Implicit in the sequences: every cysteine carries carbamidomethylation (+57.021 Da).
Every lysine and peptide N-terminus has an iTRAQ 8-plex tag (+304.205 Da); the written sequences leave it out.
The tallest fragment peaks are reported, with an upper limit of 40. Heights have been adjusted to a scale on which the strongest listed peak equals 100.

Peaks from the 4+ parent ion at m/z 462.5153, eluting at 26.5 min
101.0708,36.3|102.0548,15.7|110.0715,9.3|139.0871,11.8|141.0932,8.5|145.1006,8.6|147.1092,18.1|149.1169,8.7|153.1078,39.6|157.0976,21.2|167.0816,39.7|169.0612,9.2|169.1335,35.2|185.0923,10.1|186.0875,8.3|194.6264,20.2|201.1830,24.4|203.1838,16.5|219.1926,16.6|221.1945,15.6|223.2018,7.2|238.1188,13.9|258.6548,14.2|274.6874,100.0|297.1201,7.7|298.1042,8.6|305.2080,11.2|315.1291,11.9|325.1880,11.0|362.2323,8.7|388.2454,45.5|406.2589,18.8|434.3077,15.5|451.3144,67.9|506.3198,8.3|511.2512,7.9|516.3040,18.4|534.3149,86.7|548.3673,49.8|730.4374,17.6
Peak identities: 101.0708: immonium Q, 102.0548: immonium E, 157.0976: int(PS-CO), 167.0816: int(PS-H2O), 185.0923: int(PS), 186.0875: int(QG), 274.6874: y2 2+, 297.1201: int(QGE-H2O), 305.2080: tag ion, 315.1291: int(QGE), 406.2589: b1, 451.3144: y1, 506.3198: a2, 511.2512: int(PVQGE), 516.3040: b2-H2O, 534.3149: b2, 548.3673: y2, 730.4374: b4
Matches: {"TQPVQGEPSAPK": "90%"}
Chemical formula: C67[13C]14H135N21[15N]2O25
Calculated mass: 1846.0410 Da
Share of listed intensity explained: 59%

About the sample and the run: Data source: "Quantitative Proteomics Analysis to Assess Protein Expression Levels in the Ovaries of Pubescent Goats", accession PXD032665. This one is from Capra hircus. Conditions of this sample: strain: Anhui white goat; material: ovary; itraq mix: prepubertal and pubertal ovaries. Digestion protease: trypsin. Acquisition instrument: Q Exactive HF.